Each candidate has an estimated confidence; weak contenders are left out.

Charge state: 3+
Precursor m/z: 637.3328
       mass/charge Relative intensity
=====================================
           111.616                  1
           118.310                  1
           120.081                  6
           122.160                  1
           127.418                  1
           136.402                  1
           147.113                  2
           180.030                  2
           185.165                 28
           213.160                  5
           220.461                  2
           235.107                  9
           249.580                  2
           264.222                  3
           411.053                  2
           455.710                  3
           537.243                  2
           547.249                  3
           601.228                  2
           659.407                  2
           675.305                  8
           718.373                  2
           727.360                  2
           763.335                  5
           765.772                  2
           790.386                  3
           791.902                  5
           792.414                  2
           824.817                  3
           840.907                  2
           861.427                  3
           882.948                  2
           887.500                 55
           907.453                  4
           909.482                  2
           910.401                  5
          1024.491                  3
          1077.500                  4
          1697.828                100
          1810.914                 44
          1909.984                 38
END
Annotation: 1697.828 [y14+], 887.500 [y8+], 1810.914 [y15+], 1909.984 [prec+], 185.165 [a2+], 120.081 [immonium F], 791.902 [y13++], 213.160 [b2+], 910.401 [b7+], 763.335 [b6+], 455.710 [b7++], 659.407 [y6+], 718.373 [y12++], 840.907 [y14-NH3++], 147.113 [y1+]
Interpretation: VLDFEHFLPMLQTVAK plus a sodium ion in place of a proton (+21.982 Da), site not determined
How sure: 0.90
Close rivals: none found
Taxon: Homo sapiens | Neutral mass: 1908.977 Da

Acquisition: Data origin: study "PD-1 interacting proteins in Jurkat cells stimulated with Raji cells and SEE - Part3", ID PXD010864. The sample was obtained from Homo sapiens. The sample: strain: Jurkat T cells with Raji B cells; material: cell lysate; extract: Strep-Tactin affinity purification of PD-1 complexes. Digestion: trypsin. Spectra were acquired on Orbitrap Fusion Lumos. Fragment m/z values are singly charged equivalents where a charge could be assigned, and as recorded otherwise.